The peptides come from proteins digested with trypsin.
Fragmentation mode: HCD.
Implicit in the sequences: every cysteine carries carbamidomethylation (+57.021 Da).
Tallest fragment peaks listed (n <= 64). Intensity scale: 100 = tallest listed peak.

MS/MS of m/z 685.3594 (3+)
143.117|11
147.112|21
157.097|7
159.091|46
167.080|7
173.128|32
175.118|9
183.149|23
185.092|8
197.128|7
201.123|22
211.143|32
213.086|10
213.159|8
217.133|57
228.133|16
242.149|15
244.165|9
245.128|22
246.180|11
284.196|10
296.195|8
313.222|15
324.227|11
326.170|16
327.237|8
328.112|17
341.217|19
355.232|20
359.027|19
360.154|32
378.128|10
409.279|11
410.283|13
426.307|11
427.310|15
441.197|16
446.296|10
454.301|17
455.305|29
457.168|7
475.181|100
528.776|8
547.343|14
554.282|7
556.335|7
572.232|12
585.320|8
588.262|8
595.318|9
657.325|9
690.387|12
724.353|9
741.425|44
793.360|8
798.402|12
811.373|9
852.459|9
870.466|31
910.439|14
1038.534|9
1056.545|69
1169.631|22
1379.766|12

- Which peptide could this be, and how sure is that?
  ISPFDDPLIWEGHTSLVK, secure

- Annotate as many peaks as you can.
  147.112 [y1], 246.180 [y2], 446.296 [y4], 547.343 [y5], 741.425 [y7], 870.466 [y8], 1056.545 [y9], 528.776 [y9(2+)], 1169.631 [y10], 585.320 [y10(2+)], 1379.766 [y12], 690.387 [y12(2+)], 201.123 [b2], 852.459 [y8-H2O], 1038.534 [y9-H2O], 173.128 [a2], 324.227 [int PLI], 326.170 [int DPL], 328.112 [int DDP], 360.154 [int PFD], 378.128 [int FDD], 441.197 [int DDPL], 475.181 [int PFDD], 572.232 [int PFDDP], 159.091 [imm. W]

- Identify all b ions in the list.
  b2.

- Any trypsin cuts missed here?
  None.

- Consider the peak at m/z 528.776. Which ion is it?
  m/z 528.776 corresponds to y9(2+), i.e. the last 9 residues (WEGHTSLVK), charge 2+.

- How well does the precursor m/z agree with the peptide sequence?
  The deviation from the calculated m/z of 685.3580 is +2.1 ppm.